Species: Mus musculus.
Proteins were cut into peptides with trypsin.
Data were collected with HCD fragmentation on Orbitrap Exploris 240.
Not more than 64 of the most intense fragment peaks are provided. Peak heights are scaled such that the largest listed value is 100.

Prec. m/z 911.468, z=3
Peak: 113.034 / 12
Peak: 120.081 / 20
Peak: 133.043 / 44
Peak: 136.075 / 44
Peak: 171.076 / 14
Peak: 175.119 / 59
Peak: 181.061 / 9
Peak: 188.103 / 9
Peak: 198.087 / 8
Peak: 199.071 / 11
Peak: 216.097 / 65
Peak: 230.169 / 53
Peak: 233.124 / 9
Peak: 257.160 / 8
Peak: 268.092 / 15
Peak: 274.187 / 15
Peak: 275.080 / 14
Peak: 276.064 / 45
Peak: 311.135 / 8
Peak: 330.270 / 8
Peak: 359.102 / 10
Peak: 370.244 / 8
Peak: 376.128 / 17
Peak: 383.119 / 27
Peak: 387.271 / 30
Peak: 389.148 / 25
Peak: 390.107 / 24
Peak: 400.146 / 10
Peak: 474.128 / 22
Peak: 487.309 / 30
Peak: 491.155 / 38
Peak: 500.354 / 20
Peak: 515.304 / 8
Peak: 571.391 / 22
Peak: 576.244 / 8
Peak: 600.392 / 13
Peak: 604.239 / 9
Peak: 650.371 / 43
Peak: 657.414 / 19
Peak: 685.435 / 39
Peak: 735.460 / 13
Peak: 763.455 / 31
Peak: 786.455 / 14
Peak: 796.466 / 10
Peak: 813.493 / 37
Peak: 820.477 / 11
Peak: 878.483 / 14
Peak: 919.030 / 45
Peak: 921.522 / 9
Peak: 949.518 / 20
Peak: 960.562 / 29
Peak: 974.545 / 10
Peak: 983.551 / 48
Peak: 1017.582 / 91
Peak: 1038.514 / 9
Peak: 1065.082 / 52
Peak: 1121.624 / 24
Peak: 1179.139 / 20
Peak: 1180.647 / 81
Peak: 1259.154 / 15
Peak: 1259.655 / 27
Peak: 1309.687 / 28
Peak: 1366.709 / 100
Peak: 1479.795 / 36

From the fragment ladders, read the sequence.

The precursor, m/z 911.468 with charge state 3+, has neutral mass 2731.382 Da.

Stepping through the y ions from the C-terminus, beginning from water plus a proton (19.018):
y1 175.119: +156.101 = R
y2 274.187: +99.068 = V
y3 387.271: +113.084 = L/I
y4 500.354: +113.083 = L/I
y5 571.391: +71.037 = A
y6 685.435: +114.044 = N
y7 813.493: +128.058 = Q
y8 960.562: +147.069 = F
y9 1017.582: +57.020 = G
y10 1180.647: +163.065 = Y
y11 1309.687: +129.040 = E
y13 1479.795: +170.108 = a gap that could be A + V, or G + L/I
Beyond the last y ion, up to the whole peptide (MH+): 1252.59 = an unassigned stretch

b ladder, starting at 1.007 for a proton, read from the N-terminus:
b2 216.097: +215.090 = a gap that could be N + T, or Q + S
b3 376.128: +160.031 = C(+57.02)
b4 491.155: +115.027 = D
b5 604.239: +113.084 = L/I

Across the two ladders, b 604.239 to the complement of y 1479.795: 649.36 = an unassigned stretch

From these steps alone: [gap 215.090]C[Carbamidomethyl]DL[gap 649.36][gap 170.108]EYGFQNALLVR. I and L are not distinguished.

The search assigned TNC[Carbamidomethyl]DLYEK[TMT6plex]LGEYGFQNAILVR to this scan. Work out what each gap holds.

TN weighs 215.091, for the gap of 215.090.
YEK[TMT6plex] weighs 649.364, for the gap of 649.36.
LG weighs 170.106, for the gap of 170.108.
The whole peptide comes to 2731.384 Da, against 2731.382 measured.

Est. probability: 0.99
Ions assigned: immonium F at 120.081, immonium C(cam) at 133.043, immonium Y at 136.075, y1 at 175.119, a2 at 188.103, b2-H2O at 198.087, b2-NH3 at 199.071, b2 at 216.097, intact tag at 230.169, y2-NH3 at 257.160, y2 at 274.187, NC[Carbamidomethyl] internal at 275.080, C[Carbamidomethyl]D internal at 276.064, b3-NH3 at 359.102, y3-NH3 at 370.244, b3 at 376.128, y3 at 387.271, C[Carbamidomethyl]DL internal at 389.148, NC[Carbamidomethyl]D internal at 390.107, b4-NH3 at 474.128, EK[TMT6plex] internal at 487.309, b4 at 491.155, y4 at 500.354, y5 at 571.391, a5 at 576.244, EK[TMT6plex]L internal at 600.392, b5 at 604.239, YEK[TMT6plex] internal at 650.371, EK[TMT6plex]LG internal at 657.414, y6 at 685.435, LYEK[TMT6plex] internal at 763.455, y7-NH3 at 796.466, y7 at 813.493, y14²⁺ at 919.030, y8 at 960.562, y15-H2O²⁺ at 974.545, y15²⁺ at 983.551, y9 at 1017.582, y16²⁺ at 1065.082, y17²⁺ at 1121.624, y18²⁺ at 1179.139, y10 at 1180.647, y19²⁺ at 1259.154, y19²⁺+i at 1259.655, y11 at 1309.687, y13 at 1479.795